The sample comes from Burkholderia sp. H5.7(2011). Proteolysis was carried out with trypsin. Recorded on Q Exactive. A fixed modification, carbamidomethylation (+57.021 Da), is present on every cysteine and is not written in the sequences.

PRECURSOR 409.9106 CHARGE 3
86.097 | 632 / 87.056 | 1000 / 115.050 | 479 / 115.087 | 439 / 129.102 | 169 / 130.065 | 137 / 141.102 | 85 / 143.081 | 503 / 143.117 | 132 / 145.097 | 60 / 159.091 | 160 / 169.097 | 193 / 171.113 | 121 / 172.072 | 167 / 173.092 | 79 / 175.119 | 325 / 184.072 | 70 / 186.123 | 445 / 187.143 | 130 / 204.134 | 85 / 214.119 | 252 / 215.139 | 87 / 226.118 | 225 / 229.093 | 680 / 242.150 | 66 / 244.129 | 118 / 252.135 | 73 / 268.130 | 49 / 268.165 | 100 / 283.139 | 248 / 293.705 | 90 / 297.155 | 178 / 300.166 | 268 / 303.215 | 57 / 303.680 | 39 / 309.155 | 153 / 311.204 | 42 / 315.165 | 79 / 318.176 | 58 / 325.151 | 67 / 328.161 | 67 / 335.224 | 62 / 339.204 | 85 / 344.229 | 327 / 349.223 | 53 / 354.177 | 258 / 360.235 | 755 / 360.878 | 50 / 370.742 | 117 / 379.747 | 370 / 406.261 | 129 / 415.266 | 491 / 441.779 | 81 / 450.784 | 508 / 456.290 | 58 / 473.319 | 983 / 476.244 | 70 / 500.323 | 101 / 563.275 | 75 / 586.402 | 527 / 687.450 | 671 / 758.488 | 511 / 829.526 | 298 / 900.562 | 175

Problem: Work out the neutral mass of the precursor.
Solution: 1226.710 Da; that is (m/z − 1.00728) times 3.

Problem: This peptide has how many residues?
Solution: It contains 13 residues.

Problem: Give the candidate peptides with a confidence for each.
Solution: GGNVAAATLIGKR 99%

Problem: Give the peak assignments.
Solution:
mz,ion
86.097,Imm-L/I
87.056,a2
115.050,b2
115.087,int AA-CO
143.081,int AA
143.117,int VA-CO
145.097,int AT-CO
171.113,int VA
172.072,int GN
173.092,int AT
175.119,y1
186.123,int GK
187.143,int TL-CO
214.119,int NV
215.139,int TL
226.118,int AAT-H2O
229.093,b3
242.150,int VAA
244.129,int AAT
293.705,y5++
300.166,a4
303.215,y2
315.165,int AAAT
328.161,b4
335.224,y6-H2O++
344.229,y6++
360.235,y3
370.742,y7-H2O++
379.747,y7++
406.261,y8-H2O++
415.266,y8++
441.779,y9-H2O++
450.784,y9++
456.290,y4-NH3
473.319,y4
500.323,y10++
586.402,y5
687.450,y6
758.488,y7
829.526,y8
900.562,y9

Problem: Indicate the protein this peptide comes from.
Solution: Large ribosomal subunit protein uL18 (rplR, A0A105YB57, Burkholderia ubonensis), residues 69 to 81.

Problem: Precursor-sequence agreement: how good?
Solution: theoretical_mz=409.9104; error=+0.4 ppm.